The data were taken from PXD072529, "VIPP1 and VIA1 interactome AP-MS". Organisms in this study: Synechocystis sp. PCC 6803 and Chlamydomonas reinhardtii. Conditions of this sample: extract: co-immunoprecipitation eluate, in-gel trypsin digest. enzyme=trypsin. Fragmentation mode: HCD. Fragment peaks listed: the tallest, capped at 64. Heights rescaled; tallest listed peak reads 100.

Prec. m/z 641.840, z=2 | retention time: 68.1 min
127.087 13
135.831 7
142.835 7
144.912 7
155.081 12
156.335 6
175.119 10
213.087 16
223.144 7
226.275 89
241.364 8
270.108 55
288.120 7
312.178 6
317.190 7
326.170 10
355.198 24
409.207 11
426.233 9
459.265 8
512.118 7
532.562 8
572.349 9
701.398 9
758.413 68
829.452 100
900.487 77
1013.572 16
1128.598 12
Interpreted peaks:
- 175.119: y1 +R
- 317.190: y3 +AA
- 459.265: y5 +AA
- 572.349: y6 +L
- 701.398: y7 +E
- 758.413: y8 +G
- 829.452: y9 +A
- 900.487: y10 +A
- 1013.572: y11 +L
- 1128.598: y12 +D
- 155.081: b2 +GP
- 270.108: b3 +D
- 127.087: a2
- 213.087: int PD
- 326.170: int PDL
Best candidate: GPDLAAGELAAAAR (confident, 99%)
Calculated mass: 1281.6677 Da | Organism: Chlamydomonas reinhardtii | Stretches of unproven order: G1-P2